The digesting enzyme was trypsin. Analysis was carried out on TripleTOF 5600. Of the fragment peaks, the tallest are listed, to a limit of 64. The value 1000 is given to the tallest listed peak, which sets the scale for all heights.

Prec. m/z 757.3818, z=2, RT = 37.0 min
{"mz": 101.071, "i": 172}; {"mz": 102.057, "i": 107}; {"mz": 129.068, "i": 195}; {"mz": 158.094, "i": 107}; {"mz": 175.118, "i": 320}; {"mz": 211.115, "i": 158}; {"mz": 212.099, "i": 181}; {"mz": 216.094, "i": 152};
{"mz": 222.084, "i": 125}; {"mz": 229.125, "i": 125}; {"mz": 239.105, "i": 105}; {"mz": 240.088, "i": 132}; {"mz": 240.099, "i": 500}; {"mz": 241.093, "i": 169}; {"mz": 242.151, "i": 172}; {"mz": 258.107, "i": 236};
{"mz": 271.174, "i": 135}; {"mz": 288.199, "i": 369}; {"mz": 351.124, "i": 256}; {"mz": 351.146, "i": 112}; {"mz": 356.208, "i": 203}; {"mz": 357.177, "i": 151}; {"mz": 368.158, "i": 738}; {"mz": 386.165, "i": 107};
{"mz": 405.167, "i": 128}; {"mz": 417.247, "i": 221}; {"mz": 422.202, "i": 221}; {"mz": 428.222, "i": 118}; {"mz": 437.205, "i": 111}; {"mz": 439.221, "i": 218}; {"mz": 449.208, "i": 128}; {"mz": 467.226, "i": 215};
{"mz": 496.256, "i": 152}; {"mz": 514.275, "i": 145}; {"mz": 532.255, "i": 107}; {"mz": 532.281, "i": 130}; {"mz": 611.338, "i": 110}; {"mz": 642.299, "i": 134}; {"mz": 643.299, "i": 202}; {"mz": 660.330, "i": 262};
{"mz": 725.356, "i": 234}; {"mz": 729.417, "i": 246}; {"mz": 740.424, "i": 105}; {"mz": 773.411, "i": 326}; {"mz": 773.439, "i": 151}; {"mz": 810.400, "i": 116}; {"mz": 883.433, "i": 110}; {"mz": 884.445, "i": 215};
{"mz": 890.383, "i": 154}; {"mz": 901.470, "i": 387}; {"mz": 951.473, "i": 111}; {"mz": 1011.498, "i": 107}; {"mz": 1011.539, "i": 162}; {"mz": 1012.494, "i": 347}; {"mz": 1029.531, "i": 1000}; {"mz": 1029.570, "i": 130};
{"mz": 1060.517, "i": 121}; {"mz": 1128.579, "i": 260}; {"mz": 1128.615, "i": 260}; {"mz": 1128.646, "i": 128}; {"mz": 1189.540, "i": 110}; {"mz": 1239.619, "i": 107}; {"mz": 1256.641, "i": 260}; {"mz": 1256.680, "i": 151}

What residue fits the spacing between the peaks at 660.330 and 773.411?
Gap 113.081: leucine or isoleucine (L/I), residue mass 113.084.

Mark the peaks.
175.118 = y_1 +R; 288.199 = y_2 +I; 417.247 = y_3 +E; 660.330 = y_5 +QD; 773.411 = y_6 +L; 901.470 = y_7 +Q; 1029.531 = y_8 +Q; 1256.641 = y_10 +QV; 258.107 = b_2 +EQ; 386.165 = b_3 +Q; 158.094 = y_1-NH3; 271.174 = y_2-NH3; 643.299 = y_5-NH3; 884.445 = y_7-NH3; 1012.494 = y_8-NH3; 1239.619 = y_10-NH3; 240.099 = b_2-H2O; 368.158 = b_3-H2O; 467.226 = b_4-H2O; 242.151 = QL internal; 357.177 = LQD internal; 101.071 = immonium Q

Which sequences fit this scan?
{"EQQVQQLQDEIR": "very strong"}

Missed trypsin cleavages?
There are none.

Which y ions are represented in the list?
y1, y2, y3, y5, y6, y7, y8 and y10.

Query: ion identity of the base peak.
The ion y_8 gives the peak at m/z 1029.531; it corresponds to the last 8 residues (QQLQDEIR), charge 1+.

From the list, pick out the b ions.
b2 and b3.